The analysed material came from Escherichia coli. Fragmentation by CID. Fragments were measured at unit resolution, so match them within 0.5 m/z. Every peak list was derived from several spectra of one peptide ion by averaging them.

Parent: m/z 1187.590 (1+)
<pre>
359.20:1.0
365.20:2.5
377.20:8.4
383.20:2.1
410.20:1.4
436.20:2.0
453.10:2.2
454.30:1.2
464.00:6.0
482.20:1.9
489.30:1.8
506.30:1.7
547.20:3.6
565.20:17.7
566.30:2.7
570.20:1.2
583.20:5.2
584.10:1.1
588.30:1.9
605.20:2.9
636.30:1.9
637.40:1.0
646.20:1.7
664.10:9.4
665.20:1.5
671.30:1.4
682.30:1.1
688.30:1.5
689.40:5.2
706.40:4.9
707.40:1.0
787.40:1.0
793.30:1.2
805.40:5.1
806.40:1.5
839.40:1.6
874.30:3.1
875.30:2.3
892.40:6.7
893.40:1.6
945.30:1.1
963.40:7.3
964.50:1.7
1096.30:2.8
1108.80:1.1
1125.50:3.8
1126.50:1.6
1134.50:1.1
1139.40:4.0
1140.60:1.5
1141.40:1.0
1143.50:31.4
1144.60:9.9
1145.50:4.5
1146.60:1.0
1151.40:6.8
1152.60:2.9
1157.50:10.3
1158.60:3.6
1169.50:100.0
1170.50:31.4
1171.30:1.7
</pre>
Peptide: Q[Gln->pyro-Glu]LASVTVEDSR [99%]
Theoretical neutral mass: 1186.5830 Da
Intensity explained: 46%
Cleavages seen: 4 of 10
Species: Escherichia coli
Fragment assignments: 377.20 is y(3), 565.20 is b(6)-H2O, 566.30 is b(6)-H2O M+1, 664.10 is b(7)-H2O, 665.20 is b(7)-H2O M+1, 805.40 is y(7), 806.40 is y(7) M+1, 892.40 is y(8), 893.40 is y(8) M+1, 963.40 is y(9), 964.50 is y(9) M+1, 1169.50 is parent-H2O